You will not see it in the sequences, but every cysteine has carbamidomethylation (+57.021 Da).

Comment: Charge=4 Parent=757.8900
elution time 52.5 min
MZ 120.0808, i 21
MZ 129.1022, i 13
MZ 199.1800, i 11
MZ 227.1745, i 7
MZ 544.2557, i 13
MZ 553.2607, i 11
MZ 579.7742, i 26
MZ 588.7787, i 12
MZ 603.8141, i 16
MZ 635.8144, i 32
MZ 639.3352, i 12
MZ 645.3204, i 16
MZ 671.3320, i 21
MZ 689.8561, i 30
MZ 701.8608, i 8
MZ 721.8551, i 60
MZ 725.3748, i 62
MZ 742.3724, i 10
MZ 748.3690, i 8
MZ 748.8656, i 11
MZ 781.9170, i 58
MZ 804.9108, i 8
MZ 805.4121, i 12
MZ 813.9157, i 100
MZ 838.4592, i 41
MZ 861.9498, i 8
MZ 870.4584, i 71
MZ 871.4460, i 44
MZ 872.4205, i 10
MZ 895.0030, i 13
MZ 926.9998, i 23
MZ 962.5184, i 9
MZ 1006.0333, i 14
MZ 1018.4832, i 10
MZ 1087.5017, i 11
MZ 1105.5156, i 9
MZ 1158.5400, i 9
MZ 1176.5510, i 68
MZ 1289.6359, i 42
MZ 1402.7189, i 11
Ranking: {"KLDEQQEFSAIILATAGLQRM[Oxidation]GWHNR": "highly likely"}
Modified residues: oxidation on M21 | Formula: C132H210N40O40S | Matched intensity: 91% | Cleavages seen: 9 of 25 | Protein: Porphobilinogen deaminase (HMBS, P08397) | Residues: 176-201 | Observed mass: 3027.531 Da | Residues whose order the peaks leave open: K1-Q6, E7-F8, L13-A14, G17-R26
Assignments:
MZ 120.0808, i 21, ion imm F
MZ 129.1022, i 13, ion unassigned
MZ 199.1800, i 11, ion int. II-CO
MZ 227.1745, i 7, ion int. II
MZ 544.2557, i 13, ion b9-H2O²⁺
MZ 553.2607, i 11, ion b9²⁺
MZ 579.7742, i 26, ion b10-H2O²⁺
MZ 588.7787, i 12, ion b10²⁺
MZ 603.8141, i 16, ion y10-CH4SO²⁺
MZ 635.8144, i 32, ion y10²⁺
MZ 639.3352, i 12, ion y11-CH4SO²⁺
MZ 645.3204, i 16, ion b11²⁺
MZ 671.3320, i 21, ion y11²⁺
MZ 689.8561, i 30, ion y12-CH4SO²⁺
MZ 701.8608, i 8, ion b12²⁺
MZ 721.8551, i 60, ion y12²⁺
MZ 725.3748, i 62, ion unassigned
MZ 742.3724, i 10, ion b6
MZ 748.3690, i 8, ion y13-H2O²⁺
MZ 748.8656, i 11, ion y13-NH3²⁺
MZ 781.9170, i 58, ion y14-CH4SO²⁺
MZ 804.9108, i 8, ion y14-H2O²⁺
MZ 805.4121, i 12, ion y14-H2O²⁺ 13C
MZ 813.9157, i 100, ion y14²⁺
MZ 838.4592, i 41, ion y15-CH4SO²⁺
MZ 861.9498, i 8, ion y15-NH3²⁺
MZ 870.4584, i 71, ion y15²⁺
MZ 871.4460, i 44, ion b16-NH3²⁺
MZ 872.4205, i 10, ion unassigned
MZ 895.0030, i 13, ion y16-CH4SO²⁺
MZ 926.9998, i 23, ion y16²⁺
MZ 962.5184, i 9, ion y17²⁺
MZ 1006.0333, i 14, ion y18²⁺
MZ 1018.4832, i 10, ion b8
MZ 1087.5017, i 11, ion b9-H2O
MZ 1105.5156, i 9, ion b9
MZ 1158.5400, i 9, ion b10-H2O
MZ 1176.5510, i 68, ion b10
MZ 1289.6359, i 42, ion b11
MZ 1402.7189, i 11, ion b12

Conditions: The biological source of the sample is Homo sapiens. Protease used: trypsin. Frag. method: HCD.